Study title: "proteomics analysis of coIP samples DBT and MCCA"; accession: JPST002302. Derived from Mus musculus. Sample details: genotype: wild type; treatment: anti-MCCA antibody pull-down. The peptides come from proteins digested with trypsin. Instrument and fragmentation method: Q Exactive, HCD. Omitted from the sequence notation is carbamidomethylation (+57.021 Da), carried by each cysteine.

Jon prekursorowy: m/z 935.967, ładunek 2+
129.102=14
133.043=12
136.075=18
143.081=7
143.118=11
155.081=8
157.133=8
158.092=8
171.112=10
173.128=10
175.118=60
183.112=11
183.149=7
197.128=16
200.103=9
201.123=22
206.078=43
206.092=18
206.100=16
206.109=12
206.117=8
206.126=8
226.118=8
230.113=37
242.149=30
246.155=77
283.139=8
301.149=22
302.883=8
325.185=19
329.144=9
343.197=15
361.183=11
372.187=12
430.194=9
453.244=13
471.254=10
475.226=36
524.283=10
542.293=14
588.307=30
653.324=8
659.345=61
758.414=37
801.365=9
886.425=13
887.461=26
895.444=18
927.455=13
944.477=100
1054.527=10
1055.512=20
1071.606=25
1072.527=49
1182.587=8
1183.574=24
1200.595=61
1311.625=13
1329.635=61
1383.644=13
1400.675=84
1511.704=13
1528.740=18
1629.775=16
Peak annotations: 944.477 is y9, 1400.675 is y13, 246.155 is y2, 1329.635 is y12, 1200.595 is y11, 659.345 is y6, 175.118 is y1, 1072.527 is y10, 758.414 is y7, 230.113 is int. TQ, 475.226 is y4, 588.307 is y5, 242.149 is b3, 887.461 is y8, 1183.574 is y11-NH3, 201.123 is int. VT, 301.149 is int. TQA, 1055.512 is y10-NH3, 325.185 is b4-H2O, 1528.740 is y14, 1629.775 is y15, 343.197 is b4, 542.293 is b6, 1511.704 is y14-NH3, 927.455 is b9, 453.244 is b5-H2O, 1311.625 is y12-H2O, 1383.644 is y13-NH3, 183.112 is int. VT-H2O, 361.183 is y3, 143.118 is int. AV-CO, 1054.527 is y10-H2O, 173.128 is int. VT-CO, 471.254 is b5, 171.112 is int. AV, 524.283 is b6-H2O, 329.144 is int. QAE, 430.194 is int. TQAE, 200.103 is int. QA, 653.324 is b7-H2O, 283.139 is int. TQA-H2O, 158.092 is y1-NH3, 1182.587 is y11-H2O, 143.081 is b2
Peptide call: AAVTQAEQQGEVALNDAR - confident
Mods: none
Elemental formula: C76H127N25O30
Monoisotopic mass: 1869.9181 Da
Intensity explained: 80%
Backbone bonds with an ion: 16 of 17
Order not fixed by the main ion series: none